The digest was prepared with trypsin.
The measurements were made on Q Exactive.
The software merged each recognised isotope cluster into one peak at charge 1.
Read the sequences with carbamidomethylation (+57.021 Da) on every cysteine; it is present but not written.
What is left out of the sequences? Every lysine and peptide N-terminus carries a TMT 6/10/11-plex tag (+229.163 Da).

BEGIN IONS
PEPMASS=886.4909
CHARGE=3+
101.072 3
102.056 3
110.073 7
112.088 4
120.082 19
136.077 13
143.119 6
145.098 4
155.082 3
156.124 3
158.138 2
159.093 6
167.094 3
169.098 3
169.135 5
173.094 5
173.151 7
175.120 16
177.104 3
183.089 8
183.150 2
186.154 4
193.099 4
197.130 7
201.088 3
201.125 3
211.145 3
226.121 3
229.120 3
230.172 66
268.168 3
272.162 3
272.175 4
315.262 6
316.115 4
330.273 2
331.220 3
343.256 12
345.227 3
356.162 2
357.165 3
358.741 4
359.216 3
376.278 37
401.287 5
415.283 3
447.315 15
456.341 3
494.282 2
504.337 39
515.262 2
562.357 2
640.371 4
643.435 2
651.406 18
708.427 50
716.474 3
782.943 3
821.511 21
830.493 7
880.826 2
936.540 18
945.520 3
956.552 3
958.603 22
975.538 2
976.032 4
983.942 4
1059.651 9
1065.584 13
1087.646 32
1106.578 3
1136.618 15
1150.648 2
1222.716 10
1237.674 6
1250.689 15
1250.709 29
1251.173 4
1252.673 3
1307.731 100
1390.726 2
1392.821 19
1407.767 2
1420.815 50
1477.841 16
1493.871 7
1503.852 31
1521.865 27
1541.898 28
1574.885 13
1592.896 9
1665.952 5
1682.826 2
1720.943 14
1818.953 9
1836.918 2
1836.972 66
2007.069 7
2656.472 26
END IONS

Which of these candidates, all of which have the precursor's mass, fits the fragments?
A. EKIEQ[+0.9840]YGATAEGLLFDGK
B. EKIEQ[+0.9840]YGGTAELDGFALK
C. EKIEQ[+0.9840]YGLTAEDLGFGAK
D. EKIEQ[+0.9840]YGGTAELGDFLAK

(C)
Matched b and y ions stand at 11 for A, 10 for B, 25 for C and 11 for D.

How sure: 0.99
Identified fragments:
102.06,immonium E
120.08,immonium F
136.08,immonium Y
145.10,int(TA-CO)
155.08,int(TA-H2O)
173.09,int(TA)
201.09,int(AE)
201.13,int(DL-CO)
229.12,int(DL)
230.17,intact tag
272.16,int(GLT)
316.12,int(AED)
331.22,a1
358.74,b2^2+
359.22,b1
376.28,y1
415.28,b3^2+
447.32,y2
504.34,y3
651.41,y4
708.43,y5
716.47,b2
821.51,y6
880.83,prec-NH3^3+
936.54,y7
958.60,b4
975.54,b13^2+
976.03,b13^2+ iso1
1059.65,a5
1065.58,y8
1087.65,b5
1136.62,y9
1222.72,a6
1237.67,y10
1250.71,b6
1307.73,b7
1392.82,a8
1407.77,y12
1420.82,b8
1493.87,a9
1503.85,b9-H2O
1521.87,b9
1574.89,b10-H2O
1592.90,b10
1818.95,b12-H2O
1836.97,b12
2007.07,b14